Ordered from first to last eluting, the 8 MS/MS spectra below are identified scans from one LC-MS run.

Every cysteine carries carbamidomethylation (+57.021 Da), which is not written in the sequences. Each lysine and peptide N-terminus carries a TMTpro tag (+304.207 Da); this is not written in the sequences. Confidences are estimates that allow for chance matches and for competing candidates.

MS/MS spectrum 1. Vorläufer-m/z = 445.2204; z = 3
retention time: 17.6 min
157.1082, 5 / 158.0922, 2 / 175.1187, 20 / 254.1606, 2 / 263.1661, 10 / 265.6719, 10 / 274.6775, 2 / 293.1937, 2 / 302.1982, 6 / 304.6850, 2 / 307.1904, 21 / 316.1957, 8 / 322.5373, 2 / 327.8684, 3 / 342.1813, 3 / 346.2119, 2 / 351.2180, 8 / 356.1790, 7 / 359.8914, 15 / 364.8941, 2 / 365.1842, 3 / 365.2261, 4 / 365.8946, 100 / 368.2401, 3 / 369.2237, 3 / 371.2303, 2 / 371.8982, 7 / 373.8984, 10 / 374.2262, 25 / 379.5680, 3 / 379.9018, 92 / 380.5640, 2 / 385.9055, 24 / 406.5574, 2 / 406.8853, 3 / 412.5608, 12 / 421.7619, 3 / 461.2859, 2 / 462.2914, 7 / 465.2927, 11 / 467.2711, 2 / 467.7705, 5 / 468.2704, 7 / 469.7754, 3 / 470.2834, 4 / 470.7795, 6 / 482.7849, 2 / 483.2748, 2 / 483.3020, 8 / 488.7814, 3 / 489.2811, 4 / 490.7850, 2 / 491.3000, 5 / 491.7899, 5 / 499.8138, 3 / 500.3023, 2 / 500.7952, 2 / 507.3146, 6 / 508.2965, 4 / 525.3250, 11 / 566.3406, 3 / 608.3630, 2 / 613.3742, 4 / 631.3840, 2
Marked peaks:
  175.1187 y1 +R
  525.3250 y4 +PPR
  263.1661 y4^2+
  157.1082 y1-H2O
  158.0922 y1-NH3
  507.3146 y4-H2O
  508.2965 y4-NH3
  608.3630 y5-H3PO4
  304.6850 y5-H3PO4^2+
  265.6719 b2-H3PO4^2+
  356.1790 b3-H3PO4^2+
  412.5608 prec-H3PO4^3+
Rank 1: S[Phospho]RT[Phospho]PPRR
Confidence: good
Precursor mass error: +0.3 ppm
Explained intensity: 16%
Bonds covered: 2 of 6
Order taken from the database: S1-T3, P4-R6

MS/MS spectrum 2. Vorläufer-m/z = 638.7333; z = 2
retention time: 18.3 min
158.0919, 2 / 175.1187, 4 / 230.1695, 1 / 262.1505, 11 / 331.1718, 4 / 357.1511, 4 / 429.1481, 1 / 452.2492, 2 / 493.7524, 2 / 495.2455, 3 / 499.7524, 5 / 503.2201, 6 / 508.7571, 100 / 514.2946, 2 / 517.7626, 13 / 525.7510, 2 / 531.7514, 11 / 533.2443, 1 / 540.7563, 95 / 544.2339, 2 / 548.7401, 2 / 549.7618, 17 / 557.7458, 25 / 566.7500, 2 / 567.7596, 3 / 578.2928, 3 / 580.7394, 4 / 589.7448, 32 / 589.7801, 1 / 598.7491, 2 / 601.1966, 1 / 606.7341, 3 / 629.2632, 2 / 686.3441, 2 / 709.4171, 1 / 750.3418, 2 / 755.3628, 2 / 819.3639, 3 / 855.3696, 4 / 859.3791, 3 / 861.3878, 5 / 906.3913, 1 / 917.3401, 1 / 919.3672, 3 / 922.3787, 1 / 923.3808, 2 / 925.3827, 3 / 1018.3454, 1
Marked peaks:
  175.1187 y1 +R
  262.1505 y2 +S
  429.1481 y3 +S[Phospho]
  601.1966 y5 +GD
  452.2492 b1 +M[Oxidation]
  158.0919 y1-NH3
  331.1718 y3-H3PO4
  503.2201 y5-H3PO4
  578.2928 b3-H3PO4
  750.3418 b5-H3PO4
  917.3401 b6-H3PO4
  589.7448 prec-H3PO4^2+
  606.7341 prec-CH4SO^2+
Rank 1: M[Oxidation]GS[Phospho]GDS[Phospho]SR
Confidence: firm
Precursor mass error: -0.6 ppm
Explained intensity: 18%
Bonds covered: 5 of 7
From protein: PHD finger protein 10 (PHF10, Q8WUB8)
Order taken from the database: G2-S3, G4-D5

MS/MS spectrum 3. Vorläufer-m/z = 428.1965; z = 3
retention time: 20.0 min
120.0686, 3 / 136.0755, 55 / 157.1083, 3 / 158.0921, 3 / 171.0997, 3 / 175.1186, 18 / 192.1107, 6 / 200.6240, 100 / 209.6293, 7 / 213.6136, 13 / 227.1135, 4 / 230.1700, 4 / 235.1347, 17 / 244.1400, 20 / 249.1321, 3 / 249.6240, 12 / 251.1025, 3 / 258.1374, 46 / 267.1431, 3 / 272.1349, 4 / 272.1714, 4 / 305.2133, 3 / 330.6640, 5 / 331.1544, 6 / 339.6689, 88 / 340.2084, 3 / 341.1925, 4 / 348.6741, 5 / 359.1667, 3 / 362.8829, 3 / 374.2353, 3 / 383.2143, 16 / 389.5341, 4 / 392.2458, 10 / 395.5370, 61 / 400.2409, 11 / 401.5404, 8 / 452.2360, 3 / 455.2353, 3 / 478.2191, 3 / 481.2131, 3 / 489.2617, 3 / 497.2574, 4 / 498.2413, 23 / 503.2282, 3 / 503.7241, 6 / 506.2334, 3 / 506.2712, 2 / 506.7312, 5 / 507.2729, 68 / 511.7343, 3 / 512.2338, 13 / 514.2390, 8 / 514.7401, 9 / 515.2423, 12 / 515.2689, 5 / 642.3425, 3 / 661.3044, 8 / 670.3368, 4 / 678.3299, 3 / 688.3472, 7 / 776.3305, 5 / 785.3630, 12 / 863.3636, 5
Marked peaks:
  175.1186 y1 +R
  392.2458 b1 +S
  507.2729 b2 +D
  670.3368 b3 +Y
  785.3630 b4 +D
  157.1083 y1-H2O
  158.0921 y1-NH3
  244.1400 y2-H3PO4
  400.2409 y3-H3PO4
  200.6240 y3-H3PO4^2+
  515.2689 y4-H3PO4
  258.1374 y4-H3PO4^2+
  678.3299 y5-H3PO4
  339.6689 y5-H3PO4^2+
  489.2617 b2-H2O
  642.3425 a3
  395.5370 prec-H3PO4^3+
  272.1349 int(DR)
  136.0755 Imm-Y
  305.2133 cleaved tag
Rank 1: SDYDRS[Phospho]R
Confidence: firm
Precursor mass error: +0.1 ppm
Explained intensity: 66%
Bonds covered: 5 of 6
From protein: Serrate RNA effector molecule homolog (SRRT, Q9BXP5)
Order taken from the database: R5-S6

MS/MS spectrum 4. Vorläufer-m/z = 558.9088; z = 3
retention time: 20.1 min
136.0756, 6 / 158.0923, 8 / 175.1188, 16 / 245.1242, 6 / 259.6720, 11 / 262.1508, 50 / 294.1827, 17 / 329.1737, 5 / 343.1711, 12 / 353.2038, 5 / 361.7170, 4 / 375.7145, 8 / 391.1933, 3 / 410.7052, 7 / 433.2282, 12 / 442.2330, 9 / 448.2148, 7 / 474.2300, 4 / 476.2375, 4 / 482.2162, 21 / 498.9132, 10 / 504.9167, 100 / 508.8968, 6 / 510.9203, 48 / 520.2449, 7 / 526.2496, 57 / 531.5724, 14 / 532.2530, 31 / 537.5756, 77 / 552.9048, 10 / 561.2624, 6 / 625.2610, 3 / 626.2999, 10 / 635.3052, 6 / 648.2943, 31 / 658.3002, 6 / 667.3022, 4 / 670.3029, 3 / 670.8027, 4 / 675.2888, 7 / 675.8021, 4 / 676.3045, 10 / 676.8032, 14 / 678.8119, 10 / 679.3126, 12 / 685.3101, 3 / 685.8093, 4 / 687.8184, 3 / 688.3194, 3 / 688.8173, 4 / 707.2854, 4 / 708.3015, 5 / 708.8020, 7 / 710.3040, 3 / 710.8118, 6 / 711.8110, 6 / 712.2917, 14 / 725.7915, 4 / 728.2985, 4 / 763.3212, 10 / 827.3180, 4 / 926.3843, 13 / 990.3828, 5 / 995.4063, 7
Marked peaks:
  175.1188 y1 +R
  262.1508 y2 +S
  391.1933 y3 +E
  625.2610 y5 +SM[Oxidation]
  712.2917 y6 +S
  827.3180 y7 +D
  990.3828 y8 +Y
  259.6720 b2^2+ +GR
  343.1711 b3^2+ +S[Phospho]
  482.2162 b5^2+ +YD
  707.2854 b9^2+
  158.0923 y1-NH3
  245.1242 y2-NH3
  474.2300 y4-CH4SO
  561.2624 y5-CH4SO
  648.2943 y6-CH4SO
  763.3212 y7-CH4SO
  926.3843 y8-CH4SO
  294.1827 b3-H3PO4^2+
  375.7145 b4-H3PO4^2+
  433.2282 b5-H3PO4^2+
  658.3002 b9-H3PO4^2+
  526.2496 prec-H3PO4^3+
  537.5756 prec-CH4SO^3+
  552.9048 prec-H2O^3+
  136.0756 Imm-Y
Rank 1: GRS[Phospho]YDSSM[Oxidation]ESR
Confidence: firm
Precursor mass error: +0.3 ppm
Explained intensity: 51%
Bonds covered: 8 of 10
From protein: Pre-mRNA-splicing factor CWC22 homolog (CWC22, Q9HCG8)
Order taken from the database: G1-R2, S7-M8

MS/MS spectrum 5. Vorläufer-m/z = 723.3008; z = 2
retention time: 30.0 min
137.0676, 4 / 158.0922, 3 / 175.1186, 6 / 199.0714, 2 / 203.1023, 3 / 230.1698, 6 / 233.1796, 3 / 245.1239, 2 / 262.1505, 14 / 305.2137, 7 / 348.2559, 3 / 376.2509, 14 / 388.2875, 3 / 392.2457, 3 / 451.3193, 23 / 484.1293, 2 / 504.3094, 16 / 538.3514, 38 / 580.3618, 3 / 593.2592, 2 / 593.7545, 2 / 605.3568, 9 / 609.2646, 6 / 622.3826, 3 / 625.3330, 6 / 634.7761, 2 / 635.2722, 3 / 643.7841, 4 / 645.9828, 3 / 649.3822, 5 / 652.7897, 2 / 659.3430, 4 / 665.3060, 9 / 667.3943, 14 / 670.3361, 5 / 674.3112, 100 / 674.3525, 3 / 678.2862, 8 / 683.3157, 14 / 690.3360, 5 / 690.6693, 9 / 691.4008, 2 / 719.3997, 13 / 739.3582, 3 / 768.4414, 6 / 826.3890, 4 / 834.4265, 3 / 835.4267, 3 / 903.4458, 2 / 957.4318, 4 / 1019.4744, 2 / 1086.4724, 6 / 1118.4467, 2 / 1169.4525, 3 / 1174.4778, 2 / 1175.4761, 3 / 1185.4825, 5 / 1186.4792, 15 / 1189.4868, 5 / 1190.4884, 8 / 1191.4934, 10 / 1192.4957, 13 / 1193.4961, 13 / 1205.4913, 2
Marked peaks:
  175.1186 y1 +R
  262.1505 y2 +S
  609.2646 y5 +SME
  392.2457 b1 +S
  670.3361 b3 +YD
  158.0922 y1-NH3
  245.1239 y2-NH3
  678.2862 y6-H3PO4
  739.3582 b4-H3PO4
  826.3890 b5-H3PO4
  957.4318 b6-H3PO4
  1086.4724 b7-H3PO4
  674.3112 prec-H3PO4^2+
  305.2137 cleaved tag
Rank 1: SYDS[Phospho]SMESR
Confidence: good
Precursor mass error: +0.3 ppm
Explained intensity: 34%
Bonds covered: 5 of 8
From protein: Pre-mRNA-splicing factor CWC22 homolog (CWC22, Q9HCG8)
Order taken from the database: Y2-D3, S5-E7

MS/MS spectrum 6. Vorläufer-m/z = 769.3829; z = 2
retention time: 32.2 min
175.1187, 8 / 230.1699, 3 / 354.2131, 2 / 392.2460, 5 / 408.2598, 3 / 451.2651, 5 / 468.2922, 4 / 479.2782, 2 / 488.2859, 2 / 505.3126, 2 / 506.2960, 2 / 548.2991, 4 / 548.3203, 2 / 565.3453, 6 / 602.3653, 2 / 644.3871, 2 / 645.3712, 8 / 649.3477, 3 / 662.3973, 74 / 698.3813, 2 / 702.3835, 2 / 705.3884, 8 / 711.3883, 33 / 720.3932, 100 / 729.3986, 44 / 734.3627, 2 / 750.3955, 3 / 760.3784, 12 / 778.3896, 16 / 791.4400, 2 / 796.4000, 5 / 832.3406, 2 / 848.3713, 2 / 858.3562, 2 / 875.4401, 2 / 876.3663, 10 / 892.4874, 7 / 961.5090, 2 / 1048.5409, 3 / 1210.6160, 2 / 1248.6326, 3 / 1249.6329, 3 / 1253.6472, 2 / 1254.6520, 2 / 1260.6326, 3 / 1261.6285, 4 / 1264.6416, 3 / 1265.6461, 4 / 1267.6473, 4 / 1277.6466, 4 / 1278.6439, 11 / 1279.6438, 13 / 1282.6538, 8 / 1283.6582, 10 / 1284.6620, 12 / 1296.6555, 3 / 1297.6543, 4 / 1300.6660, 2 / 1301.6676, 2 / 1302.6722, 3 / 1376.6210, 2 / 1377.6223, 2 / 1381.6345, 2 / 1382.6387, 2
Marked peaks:
  175.1187 y1 +R
  468.2922 y4 +PPV
  565.3453 y5 +P
  662.3973 y6 +P
  791.4400 y7 +E
  892.4874 y8 +T
  392.2460 b1 +S
  479.2782 b2 +S
  876.3663 b5 +S[Phospho]TE
  354.2131 y3-NH3
  451.2651 y4-NH3
  548.3203 y5-NH3
  645.3712 y6-NH3
  961.5090 y9-H3PO4
  1048.5409 y10-H3PO4
  548.2991 b3-H3PO4
  649.3477 b4-H3PO4
  778.3896 b5-H3PO4
  858.3562 b5-H2O
  875.4401 b6-H3PO4
  848.3713 a5
  720.3932 prec-H3PO4^2+
  760.3784 prec-H2O^2+
  488.2859 int(PPPPV)
Rank 1: SSS[Phospho]TEPPPPVR
Confidence: firm
Precursor mass error: +0.2 ppm
Explained intensity: 56%
Bonds covered: 8 of 10
From protein: Cleavage and polyadenylation specificity factor subunit 7 (CPSF7, Q8N684)
Order taken from the database: P8-V10

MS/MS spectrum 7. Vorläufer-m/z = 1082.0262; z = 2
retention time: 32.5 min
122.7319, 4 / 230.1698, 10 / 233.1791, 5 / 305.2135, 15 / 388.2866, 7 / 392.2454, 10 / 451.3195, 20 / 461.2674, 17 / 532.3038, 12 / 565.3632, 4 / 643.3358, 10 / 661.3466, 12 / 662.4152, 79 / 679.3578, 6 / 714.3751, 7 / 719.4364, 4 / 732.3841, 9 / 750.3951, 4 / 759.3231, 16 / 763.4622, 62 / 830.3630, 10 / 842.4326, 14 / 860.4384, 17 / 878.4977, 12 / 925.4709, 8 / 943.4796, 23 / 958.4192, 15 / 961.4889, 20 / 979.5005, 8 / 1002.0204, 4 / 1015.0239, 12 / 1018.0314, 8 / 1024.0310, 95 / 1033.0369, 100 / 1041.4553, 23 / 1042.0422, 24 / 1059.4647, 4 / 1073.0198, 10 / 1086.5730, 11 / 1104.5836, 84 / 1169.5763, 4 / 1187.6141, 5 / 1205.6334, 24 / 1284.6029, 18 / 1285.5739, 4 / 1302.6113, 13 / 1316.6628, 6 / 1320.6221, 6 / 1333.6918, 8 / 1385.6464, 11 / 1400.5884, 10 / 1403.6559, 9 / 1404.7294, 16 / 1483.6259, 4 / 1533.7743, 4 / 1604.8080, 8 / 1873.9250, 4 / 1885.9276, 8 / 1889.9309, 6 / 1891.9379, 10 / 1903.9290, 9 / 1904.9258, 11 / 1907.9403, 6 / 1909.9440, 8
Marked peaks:
  451.3195 y1 +K
  565.3632 y2 +N
  662.4152 y3 +P
  763.4622 y4 +T
  878.4977 y5 +D
  1104.5836 y7 +PE
  1205.6334 y8 +T
  1333.6918 y9 +Q
  1404.7294 y10 +A
  1533.7743 y11 +E
  1604.8080 y12 +A
  392.2454 b1 +S
  759.3231 b4 +S[Phospho]AE
  830.3630 b5 +A
  958.4192 b6 +Q
  1059.4647 b7 +T
  1285.5739 b9 +PE
  1400.5884 b10 +D
  1086.5730 y7-H2O
  1187.6141 y8-H2O
  1316.6628 y9-NH3
  461.2674 b2-H3PO4
  532.3038 b3-H3PO4
  661.3466 b4-H3PO4
  732.3841 b5-H3PO4
  860.4384 b6-H3PO4
  961.4889 b7-H3PO4
  1041.4553 b7-H2O
  1302.6113 b10-H3PO4
  1403.6559 b11-H3PO4
  1483.6259 b11-H2O
  1033.0369 prec-H3PO4^2+
  1073.0198 prec-H2O^2+
  305.2135 cleaved tag
Rank 1: SS[Phospho]AEAQTPEDTPNK
Confidence: firm
Precursor mass error: -0.5 ppm
Explained intensity: 66%
Bonds covered: 12 of 13
From protein: Trans-Golgi network integral membrane protein 2 (TGOLN2, O43493)
Order taken from the database: P8-E9

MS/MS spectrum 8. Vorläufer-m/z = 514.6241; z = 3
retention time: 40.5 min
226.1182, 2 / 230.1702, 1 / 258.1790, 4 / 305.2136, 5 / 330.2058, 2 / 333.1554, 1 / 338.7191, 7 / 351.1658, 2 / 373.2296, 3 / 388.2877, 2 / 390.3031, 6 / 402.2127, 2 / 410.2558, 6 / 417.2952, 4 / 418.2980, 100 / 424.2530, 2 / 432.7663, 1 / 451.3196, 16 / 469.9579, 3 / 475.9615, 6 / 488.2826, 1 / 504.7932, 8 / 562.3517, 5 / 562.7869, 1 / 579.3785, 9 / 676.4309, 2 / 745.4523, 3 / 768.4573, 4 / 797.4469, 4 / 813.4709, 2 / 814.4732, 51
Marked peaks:
  451.3196 y1 +K
  579.3785 y2 +Q
  676.4309 y3 +P
  338.7191 y3^2+
  562.7869 y7^2+
  418.2980 b1 +L
  562.3517 y2-NH3
  330.2058 y3-NH3^2+
  745.4523 y4-H3PO4
  373.2296 y4-H3PO4^2+
  768.4573 b5-H3PO4
  390.3031 a1
  226.1182 int(PQ)
  305.2136 cleaved tag
Rank 1: LPPSS[Phospho]PQK
Confidence: good
Other possibilities: LPPS[Phospho]SPQK (speculative)
Precursor mass error: -0.4 ppm
Explained intensity: 62%
Bonds covered: 4 of 7
From protein: SRC kinase signaling inhibitor 1 (SRCIN1, Q9C0H9)
Order taken from the database: P2-S5

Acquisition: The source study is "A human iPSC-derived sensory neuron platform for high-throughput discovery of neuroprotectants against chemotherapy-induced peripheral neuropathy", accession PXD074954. Sampled organism(s): Homo sapiens. Experimental condition: run type: fraction series; extract: Fe-NTA phosphopeptide enrichment; fraction: 7. The proteins were cleaved with trypsin. How were the spectra acquired? On Orbitrap Ascend, using HCD.